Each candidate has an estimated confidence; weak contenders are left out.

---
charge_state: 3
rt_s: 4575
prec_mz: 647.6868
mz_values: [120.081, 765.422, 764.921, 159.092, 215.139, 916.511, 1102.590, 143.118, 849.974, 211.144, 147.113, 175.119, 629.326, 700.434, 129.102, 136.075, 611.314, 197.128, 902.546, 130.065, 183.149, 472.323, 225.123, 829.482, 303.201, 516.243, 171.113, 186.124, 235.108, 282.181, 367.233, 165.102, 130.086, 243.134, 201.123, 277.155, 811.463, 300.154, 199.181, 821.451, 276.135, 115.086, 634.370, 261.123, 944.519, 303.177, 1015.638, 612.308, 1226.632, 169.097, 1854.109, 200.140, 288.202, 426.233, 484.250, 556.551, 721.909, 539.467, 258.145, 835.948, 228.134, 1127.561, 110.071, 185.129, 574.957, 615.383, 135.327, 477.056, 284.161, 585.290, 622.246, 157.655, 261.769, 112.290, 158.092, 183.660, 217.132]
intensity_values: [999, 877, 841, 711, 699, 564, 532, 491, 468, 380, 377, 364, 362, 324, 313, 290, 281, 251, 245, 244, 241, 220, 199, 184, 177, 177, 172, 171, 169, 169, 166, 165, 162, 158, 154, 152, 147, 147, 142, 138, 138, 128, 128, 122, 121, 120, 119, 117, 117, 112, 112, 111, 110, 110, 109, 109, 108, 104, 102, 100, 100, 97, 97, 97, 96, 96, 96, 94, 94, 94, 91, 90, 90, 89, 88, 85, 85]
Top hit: QASATGIPLWSEVELALR
Estimated confidence: confident
PTMs: none | Molecular formula: C87H141N23O27 | Matched intensity: 26% | Cleavages seen: 9 of 17 | Organism: Dehalobacter restrictus
Peak assignments: 175.119 is y1; 288.202 is y2; 472.323 is y4; 700.434 is y6; 829.482 is y7; 916.511 is y8; 1102.590 is y9; 516.243 is b6; 629.326 is b7; 158.092 is y1-17; 811.463 is y7-18; 611.314 is b7-18; 612.308 is b7-17; 821.451 is b9-18; 159.092 is Imm-W

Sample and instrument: The sample is from Dehalobacter restrictus. The proteins had been digested by trypsin. Fragmentation by HCD; spectra measured on Orbitrap Exploris 480.